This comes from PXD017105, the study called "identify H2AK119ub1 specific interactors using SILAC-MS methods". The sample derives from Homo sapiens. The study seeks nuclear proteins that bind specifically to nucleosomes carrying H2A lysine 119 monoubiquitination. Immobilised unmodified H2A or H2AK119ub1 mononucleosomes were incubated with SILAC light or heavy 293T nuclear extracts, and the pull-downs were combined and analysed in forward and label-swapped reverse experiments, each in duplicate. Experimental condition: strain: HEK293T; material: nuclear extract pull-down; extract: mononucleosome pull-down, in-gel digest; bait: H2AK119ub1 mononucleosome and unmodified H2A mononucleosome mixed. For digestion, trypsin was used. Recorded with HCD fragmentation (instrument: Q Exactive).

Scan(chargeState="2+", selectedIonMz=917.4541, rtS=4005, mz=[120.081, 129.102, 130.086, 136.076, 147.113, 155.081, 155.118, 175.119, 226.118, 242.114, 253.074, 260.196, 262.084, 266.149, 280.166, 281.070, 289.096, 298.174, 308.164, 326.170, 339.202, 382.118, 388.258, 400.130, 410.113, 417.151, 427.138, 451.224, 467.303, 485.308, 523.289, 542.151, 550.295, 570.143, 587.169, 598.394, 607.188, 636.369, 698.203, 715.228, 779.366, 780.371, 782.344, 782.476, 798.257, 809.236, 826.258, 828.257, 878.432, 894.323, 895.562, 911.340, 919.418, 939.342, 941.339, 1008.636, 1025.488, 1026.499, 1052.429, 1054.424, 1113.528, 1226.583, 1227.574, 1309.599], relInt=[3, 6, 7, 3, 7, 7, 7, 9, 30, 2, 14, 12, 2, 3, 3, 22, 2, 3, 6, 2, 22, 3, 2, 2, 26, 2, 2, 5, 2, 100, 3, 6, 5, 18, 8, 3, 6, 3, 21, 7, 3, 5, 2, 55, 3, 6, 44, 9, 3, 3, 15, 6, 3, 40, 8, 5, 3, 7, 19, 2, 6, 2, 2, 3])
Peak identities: 147.113 [y1]; 260.196 [y2]; 388.258 [y3]; 485.308 [y4]; 598.394 [y5]; 782.476 [y7]; 895.562 [y8]; 1008.636 [y9]; 281.070 [b2]; 410.113 [b3]; 570.143 [b4]; 698.203 [b5]; 826.258 [b6]; 939.342 [b7]; 1052.429 [b8]; 129.102 [y1-H2O]; 130.086 [y1-NH3]; 809.236 [b6-NH3]; 253.074 [a2]; 382.118 [a3]; 542.151 [a4]; 226.118 [internal PQ]; 280.166 [internal LPS-H2O]; 289.096 [internal C[+57.0215]Q]; 298.174 [internal LPS]; 339.202 [internal IPQ]; 417.151 [internal C[+57.0215]QQ]; 427.138 [internal HEC[+57.0215]]; 523.289 [internal PSIPQ]; 636.369 [internal PSIPQL]
Peptide matches:
- C[+39.9949]HEC[+57.0215]QQLLPSIPQLK - 75%
Precursor neutral mass: 1832.894 Da